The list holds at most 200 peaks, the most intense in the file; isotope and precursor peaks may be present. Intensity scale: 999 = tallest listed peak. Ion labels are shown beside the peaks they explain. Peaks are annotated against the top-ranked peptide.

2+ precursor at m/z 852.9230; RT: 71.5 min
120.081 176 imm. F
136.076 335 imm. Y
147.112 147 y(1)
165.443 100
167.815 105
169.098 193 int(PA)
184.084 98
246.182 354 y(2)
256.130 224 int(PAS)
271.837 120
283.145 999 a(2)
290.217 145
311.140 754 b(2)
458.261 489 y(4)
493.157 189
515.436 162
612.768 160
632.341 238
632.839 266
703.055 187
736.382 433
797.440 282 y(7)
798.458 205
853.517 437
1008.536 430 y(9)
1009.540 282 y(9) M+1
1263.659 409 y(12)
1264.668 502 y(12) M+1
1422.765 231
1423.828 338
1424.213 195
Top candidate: YFMPASPNPELPDVK
Posterior probability: 0.99
Runners-up: nothing close
PTMs: none | Monoisotopic mass: 1703.8229 Da | Error: +5.0 ppm | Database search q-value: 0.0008 | Neutral mass: 1703.831 Da | Peptide ends: one end was not made by the enzyme | Residues whose order the peaks leave open: Y1-F2, P4-S6, P7-N8, P9-L11, P12-D13

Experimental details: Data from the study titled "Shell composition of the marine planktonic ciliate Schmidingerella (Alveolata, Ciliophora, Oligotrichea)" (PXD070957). The study identifies the proteins that make up the shell of the tintinnid ciliate Schmidingerella. Shells from a monoclonal culture were digested with different proteases, and the peptides were sequenced de novo by tandem MS and matched to a single-cell transcriptome-derived reference proteome. Digest samples differ only in the protease used, with no biological replication. The sample: organism: Schmidingerella; strain: SPMC 176; material: shells; medium: artificial seawater with f/2 medium, fed Heterocapsa triquetra and Isochrysis galbana; extract: proteinase K then trypsin digest. Digestion enzyme: trypsin. These are HCD spectra acquired on Q Exactive.